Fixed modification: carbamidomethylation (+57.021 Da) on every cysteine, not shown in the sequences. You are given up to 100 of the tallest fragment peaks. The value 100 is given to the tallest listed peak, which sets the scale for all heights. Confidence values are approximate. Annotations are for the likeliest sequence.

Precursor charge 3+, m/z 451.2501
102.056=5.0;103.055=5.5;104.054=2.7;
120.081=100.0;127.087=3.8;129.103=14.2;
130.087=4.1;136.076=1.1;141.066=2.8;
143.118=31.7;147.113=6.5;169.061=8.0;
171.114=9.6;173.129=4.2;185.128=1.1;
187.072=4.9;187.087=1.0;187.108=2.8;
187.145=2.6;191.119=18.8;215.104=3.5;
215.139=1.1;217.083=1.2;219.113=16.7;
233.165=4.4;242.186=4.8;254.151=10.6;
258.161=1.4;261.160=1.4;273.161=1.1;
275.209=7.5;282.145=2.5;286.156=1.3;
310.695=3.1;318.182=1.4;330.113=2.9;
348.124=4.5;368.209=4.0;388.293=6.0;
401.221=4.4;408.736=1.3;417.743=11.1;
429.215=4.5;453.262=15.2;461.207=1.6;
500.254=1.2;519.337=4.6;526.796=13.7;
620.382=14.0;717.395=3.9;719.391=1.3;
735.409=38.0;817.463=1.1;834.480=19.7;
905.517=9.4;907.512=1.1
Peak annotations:
Imm-F 120.081
y6 735.409
int GI-CO 143.118
y7 834.480
int FA-CO 191.119
int FA 219.113
y8^2 453.262
y1-H2O 129.103
y5 620.382
y9^2 526.796
y7^2 417.743
int GI 171.114
y8 905.517
b2-H2O 169.061
y2 275.209
y1 147.113
y3 388.293
a1 102.056
b2 187.072
int LK 242.186
y4 519.337
b4-H2O 429.215
int DTM 348.124
int IF-CO 233.165
y1-NH3 130.087
y6^2 368.209
y6-H2O 717.395
int VD 215.104
y5^2 310.695
int DTM-H2O 330.113
int VD-CO 187.108
Imm-M 104.054
b3-H2O 282.145
int DTML 461.207
int IF 261.160
int GIF 318.182
y7-H2O^2 408.736
b5-H2O 500.254
int DT 217.083
Potential peptides:
1. EGIFAVDTMLKK (prob. 99%)
PTMs: none | Monoisotopic mass: 1350.7217 Da | Precursor error: +5.0 ppm | Share of listed intensity explained: 90% | Precursor neutral mass: 1350.728 Da | Stretches of unproven order: E1-G2

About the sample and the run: Sample from Homo sapiens. The sample: extract: whole proteome; method: triplex SILAC (light/medium/heavy), basic reversed-phase fractionation, Q Exactive; silac mix: light DMSO, medium lenalidomide 1 uM, heavy lenalidomide 10 uM; fraction: 13. The peptides come from proteins digested with trypsin. Ions fragmented via HCD.